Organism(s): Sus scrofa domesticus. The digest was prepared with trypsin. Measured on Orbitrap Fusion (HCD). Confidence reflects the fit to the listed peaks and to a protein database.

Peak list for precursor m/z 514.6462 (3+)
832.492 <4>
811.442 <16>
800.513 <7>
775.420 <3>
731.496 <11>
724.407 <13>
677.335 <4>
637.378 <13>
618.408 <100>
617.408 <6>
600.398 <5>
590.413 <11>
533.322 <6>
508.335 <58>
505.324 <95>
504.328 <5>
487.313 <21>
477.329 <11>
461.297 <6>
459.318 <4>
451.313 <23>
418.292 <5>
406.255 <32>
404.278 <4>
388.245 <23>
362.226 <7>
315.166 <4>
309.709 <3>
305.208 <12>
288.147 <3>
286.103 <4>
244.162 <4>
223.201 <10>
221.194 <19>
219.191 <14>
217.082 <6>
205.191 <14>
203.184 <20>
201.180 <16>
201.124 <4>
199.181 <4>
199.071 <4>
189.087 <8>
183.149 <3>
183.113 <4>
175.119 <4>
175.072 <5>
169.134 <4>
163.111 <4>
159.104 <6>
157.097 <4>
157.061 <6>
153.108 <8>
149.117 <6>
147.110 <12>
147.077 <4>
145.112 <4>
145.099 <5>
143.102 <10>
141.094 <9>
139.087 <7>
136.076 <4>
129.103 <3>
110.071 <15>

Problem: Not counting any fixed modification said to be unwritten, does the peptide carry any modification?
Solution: Yes - an iTRAQ 8-plex tag on the N-terminus and an iTRAQ 8-plex tag on K9.

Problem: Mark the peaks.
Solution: b3 (618.408), b2 (505.324), y2 (508.335), b1 (406.255), y1 (451.313), b2-H2O (487.313), y5 (811.442), y4 (724.407), y3 (637.378), cleaved tag (305.208), a3 (590.413), a2 (477.329), b4 (731.496), b5-H2O (800.513), internal SS-H2O (157.061), internal SE (217.082), internal SS (175.072), b3-H2O (600.398), internal IS-H2O (183.113), internal IS (201.124), internal SS-CO (147.077), internal SE-H2O (199.071)

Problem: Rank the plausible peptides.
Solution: [+304.2054]-TVLISSEGK[+304.2054] (near certain)

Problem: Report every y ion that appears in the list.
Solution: y1, y2, y3, y4 and y5.

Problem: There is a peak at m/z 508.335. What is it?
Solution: m/z 508.335 is identified as y2, representing the last 2 residues (GK), charge 1+.

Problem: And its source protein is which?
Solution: Titin (A0A480SN35), residues 6393 to 6401 (other genes whose proteins hold it: 18).

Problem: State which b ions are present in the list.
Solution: b1, b2, b3 and b4.